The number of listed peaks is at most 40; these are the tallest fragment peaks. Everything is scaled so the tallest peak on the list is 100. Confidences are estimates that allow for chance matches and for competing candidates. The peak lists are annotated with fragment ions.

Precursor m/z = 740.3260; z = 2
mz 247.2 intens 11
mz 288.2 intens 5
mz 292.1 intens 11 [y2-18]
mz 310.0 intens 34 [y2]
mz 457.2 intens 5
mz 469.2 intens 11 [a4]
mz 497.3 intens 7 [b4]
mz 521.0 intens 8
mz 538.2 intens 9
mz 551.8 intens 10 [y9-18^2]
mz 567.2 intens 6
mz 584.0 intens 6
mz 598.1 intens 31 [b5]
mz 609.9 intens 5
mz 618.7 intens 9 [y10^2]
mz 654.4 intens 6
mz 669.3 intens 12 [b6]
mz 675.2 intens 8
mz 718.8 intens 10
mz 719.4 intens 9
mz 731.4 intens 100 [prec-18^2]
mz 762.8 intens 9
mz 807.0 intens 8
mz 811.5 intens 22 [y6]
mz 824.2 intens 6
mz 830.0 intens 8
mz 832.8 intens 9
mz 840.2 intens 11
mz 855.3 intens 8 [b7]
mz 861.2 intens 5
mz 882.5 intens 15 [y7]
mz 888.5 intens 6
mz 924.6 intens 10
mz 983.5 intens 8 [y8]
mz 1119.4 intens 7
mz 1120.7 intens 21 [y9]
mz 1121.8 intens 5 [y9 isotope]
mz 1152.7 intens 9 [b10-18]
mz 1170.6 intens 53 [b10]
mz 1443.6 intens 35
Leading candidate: IMDHTAWEADYK (prob. 0.99)
Mods: none | Molecular formula: C66H94N16O21S | Precursor error: -8.5 ppm | Intensity explained: 64% | Bond coverage: 7 of 11 | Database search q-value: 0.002 | Protein: DUF4198 (dnm_028700, A0A975GMF4) | Protein positions: 86-97 | Measured neutral mass: 1478.637 Da

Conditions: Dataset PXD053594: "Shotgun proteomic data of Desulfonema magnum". The sample was taken from Desulfonema magnum str. Montpellier. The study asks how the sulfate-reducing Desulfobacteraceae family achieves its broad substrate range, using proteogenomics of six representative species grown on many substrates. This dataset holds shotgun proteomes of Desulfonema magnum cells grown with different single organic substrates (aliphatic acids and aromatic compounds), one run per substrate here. Recorded for this sample: material: cells; medium: p-cresol; extract: whole-cell lysate, in-solution tryptic digest (shotgun). The proteins underwent trypsin digestion. Instrument for these spectra: Bruker Daltonics amaZon series. Low-resolution MS/MS; allow 0.5 m/z on fragment masses.